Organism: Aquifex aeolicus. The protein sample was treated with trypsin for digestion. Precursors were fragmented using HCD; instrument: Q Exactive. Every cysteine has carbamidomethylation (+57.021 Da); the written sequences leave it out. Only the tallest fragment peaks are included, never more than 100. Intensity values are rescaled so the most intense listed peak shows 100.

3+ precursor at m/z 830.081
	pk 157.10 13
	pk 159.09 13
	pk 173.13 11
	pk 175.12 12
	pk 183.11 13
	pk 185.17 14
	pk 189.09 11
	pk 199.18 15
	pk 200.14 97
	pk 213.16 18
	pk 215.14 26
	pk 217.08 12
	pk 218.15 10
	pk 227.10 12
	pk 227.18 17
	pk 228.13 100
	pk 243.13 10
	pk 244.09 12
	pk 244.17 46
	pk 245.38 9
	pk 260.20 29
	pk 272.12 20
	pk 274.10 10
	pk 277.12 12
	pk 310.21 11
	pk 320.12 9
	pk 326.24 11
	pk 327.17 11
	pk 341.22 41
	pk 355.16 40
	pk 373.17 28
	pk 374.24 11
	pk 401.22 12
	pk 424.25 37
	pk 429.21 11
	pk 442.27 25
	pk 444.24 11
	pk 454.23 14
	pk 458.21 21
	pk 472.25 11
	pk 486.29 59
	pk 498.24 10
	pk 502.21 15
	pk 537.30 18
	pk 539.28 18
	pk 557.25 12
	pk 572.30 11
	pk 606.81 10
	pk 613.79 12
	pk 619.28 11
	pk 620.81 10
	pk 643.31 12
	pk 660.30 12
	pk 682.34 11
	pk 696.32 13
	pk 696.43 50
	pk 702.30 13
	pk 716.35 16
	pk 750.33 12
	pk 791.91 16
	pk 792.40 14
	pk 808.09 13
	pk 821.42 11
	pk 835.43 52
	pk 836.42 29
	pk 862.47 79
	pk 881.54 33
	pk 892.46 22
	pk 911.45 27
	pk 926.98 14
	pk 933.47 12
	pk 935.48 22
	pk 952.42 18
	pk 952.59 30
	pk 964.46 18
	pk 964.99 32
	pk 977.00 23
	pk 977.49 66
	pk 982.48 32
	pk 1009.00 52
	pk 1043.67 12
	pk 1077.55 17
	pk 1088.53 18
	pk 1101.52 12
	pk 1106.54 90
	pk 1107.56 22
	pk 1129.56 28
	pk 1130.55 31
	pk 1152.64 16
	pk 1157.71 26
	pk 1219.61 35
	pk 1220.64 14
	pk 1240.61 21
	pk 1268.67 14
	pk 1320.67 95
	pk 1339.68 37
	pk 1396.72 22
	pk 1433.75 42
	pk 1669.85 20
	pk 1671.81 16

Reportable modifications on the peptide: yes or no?
Yes. Modification list: oxidation on M6.

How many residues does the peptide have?
23 residues.

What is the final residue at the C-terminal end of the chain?
Lysine (K)

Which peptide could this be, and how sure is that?
VGDTVM(+15.99)SISWEDAEAGKPLPEIK
Estimated probability: 0.99
Not ruled out: -

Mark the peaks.
260.20	y2
486.29	y4
696.43	y6
881.54	y8
952.59	y9
1152.64	y11
1396.72	y13
791.91	y14^2
1669.85	y15
835.43	y15^2
935.48	y17^2
1009.00	y18^2
157.10	b2
272.12	b3
373.17	b4
472.25	b5
619.28	b6
926.98	y17-NH3^2
977.00	y18-CH4SO^2
355.16	b4-H2O
454.23	b5-H2O
444.24	a5
159.09	Imm-W

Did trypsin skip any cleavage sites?
None were missed.

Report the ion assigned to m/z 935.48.
That peak, m/z 935.48, is y17^2: the last 17 residues (SISWEDAEAGKPLPEIK), charge 2+.

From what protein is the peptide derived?
Large ribosomal subunit protein uL2 (rplB, O66434), residues 128 to 150.